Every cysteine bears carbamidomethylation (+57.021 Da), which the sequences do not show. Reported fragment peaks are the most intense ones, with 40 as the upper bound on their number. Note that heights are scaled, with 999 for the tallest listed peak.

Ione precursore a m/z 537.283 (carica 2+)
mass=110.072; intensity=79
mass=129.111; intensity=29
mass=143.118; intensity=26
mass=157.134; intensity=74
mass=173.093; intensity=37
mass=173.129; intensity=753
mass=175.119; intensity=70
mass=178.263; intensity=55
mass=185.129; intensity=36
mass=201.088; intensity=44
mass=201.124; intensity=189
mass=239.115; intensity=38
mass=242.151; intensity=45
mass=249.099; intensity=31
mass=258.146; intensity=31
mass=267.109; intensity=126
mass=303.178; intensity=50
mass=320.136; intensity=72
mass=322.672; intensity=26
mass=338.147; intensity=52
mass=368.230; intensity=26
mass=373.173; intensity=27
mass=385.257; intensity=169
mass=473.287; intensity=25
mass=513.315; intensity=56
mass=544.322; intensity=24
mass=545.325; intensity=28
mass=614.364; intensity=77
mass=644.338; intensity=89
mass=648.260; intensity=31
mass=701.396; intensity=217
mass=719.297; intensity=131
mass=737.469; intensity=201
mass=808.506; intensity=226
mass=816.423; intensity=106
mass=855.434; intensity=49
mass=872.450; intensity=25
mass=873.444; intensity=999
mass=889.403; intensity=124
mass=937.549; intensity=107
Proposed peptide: SLGDSTQPLR
Confidence: 99%
Molecular formula: C44H76N14O17 | Bonds covered: 7 of 9 | Source protein: Sensory box/GGDEF family protein (RHE_CH02645, Q2K6X0) | Residues: 71-80 | Species: Rhizobium etli | Residues the ladder does not order: S1-L2, P8-L9
Peak labels:
173.129	a2
175.119	y1
201.124	b2
258.146	b3
368.230	y3-NH3
373.173	b4
385.257	y3
513.315	y4
614.364	y5
701.396	y6
816.423	y7
855.434	y8-H2O
873.444	y8

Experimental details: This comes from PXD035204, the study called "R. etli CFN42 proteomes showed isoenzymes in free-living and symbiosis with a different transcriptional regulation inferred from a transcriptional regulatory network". The sample was prepared from Rhizobium etli CFN 42. Sample details: strain: CFN42; material: free-living cells; setting: free-living culture; time: 6 h growth; medium: minimal medium with ammonium chloride and succinate. Protease used: trypsin. Mass spectrometer: LTQ. Fragmentation method: HCD.